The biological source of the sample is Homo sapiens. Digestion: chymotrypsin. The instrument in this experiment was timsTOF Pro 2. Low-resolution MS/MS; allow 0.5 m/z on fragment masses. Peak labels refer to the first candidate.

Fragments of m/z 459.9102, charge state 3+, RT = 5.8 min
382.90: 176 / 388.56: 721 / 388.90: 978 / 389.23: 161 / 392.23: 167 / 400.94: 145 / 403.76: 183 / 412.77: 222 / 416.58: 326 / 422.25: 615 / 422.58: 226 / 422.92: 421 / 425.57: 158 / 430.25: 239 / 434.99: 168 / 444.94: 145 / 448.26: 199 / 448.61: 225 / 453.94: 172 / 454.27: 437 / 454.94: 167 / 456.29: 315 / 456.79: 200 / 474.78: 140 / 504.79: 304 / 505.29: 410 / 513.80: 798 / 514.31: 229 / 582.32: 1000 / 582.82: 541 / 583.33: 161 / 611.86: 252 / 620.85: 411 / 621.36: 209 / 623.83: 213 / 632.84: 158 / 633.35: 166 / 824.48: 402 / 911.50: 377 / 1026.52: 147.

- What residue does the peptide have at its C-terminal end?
  That is histidine (H).

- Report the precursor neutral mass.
  1376.709 Da, the result of (m/z minus 1.00728) times 3.

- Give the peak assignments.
  388.90 y10+++ | 403.76 y7-H2O++ | 412.77 y7++ | 422.25 y11+++ | 454.27 p-H2O+++ | 456.29 y8++ | 513.80 y9++ | 582.32 y10++ | 611.86 b11++ | 623.83 y11-H2O++ | 632.84 y11++ | 824.48 y7 | 911.50 y8 | 1026.52 y9

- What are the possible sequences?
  {"LTHDSPSVRKTH": "99%"}